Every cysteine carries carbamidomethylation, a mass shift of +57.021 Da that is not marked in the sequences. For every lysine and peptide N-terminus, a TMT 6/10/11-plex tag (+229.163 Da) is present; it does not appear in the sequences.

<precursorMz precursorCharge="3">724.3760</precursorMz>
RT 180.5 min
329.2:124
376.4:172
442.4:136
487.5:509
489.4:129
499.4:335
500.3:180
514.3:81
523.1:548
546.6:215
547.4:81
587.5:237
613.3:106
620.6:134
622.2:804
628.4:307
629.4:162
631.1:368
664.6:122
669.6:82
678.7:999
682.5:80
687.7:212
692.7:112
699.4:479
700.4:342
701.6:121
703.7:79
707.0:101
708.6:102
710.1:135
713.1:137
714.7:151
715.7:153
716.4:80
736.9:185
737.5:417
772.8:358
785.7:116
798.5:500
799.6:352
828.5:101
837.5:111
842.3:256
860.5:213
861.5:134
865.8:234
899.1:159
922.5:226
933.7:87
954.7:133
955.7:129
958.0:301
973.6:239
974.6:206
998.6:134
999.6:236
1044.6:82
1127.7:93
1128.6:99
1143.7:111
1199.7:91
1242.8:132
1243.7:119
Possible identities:
  DTNGENIAESLVAEGLAT[-18.0106]R, 0.85
Mods: dehydration on T18; Precursor error: -0.3 ppm; Intensity explained: 36%; Bond coverage: 11 of 18; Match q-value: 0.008; Source protein: Staphylococcal nuclease domain-containing protein 1 (SND1, Q7KZF4); Organism: Homo sapiens
Peaks accounted for: y3 (329.2) | y4 (442.4) | b7++ (487.5) | y5 (499.4) | b9++ (587.5) | y6 (628.4) | y6 M+1 (629.4) | b10++ (631.1) | y7-NH3 (682.5) | b11++ (687.7) | y7 (699.4) | b12++ (736.9) | b13++ (772.8) | y8 (798.5) | b6 (860.5) | b6 M+1 (861.5) | b7 (973.6) | y10 (998.6) | b8 (1044.6) | y11 (1127.7)

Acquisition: organism=Homo sapiens. Recorded for this sample: run type: fraction series; strain: Jurkat; material: cells; health: T-cell acute lymphoblastic leukemia cell line; time: 4 hours; tmt channels: vehicle (DMSO) x3, ALV1 1 µM, ALV2 1 µM; fraction: 13. Proteolysis was carried out with trypsin. Tandem mass spectra were obtained on Orbitrap Fusion Lumos by means of CID fragmentation. MS2 resolution: low (0.5 m/z tolerance).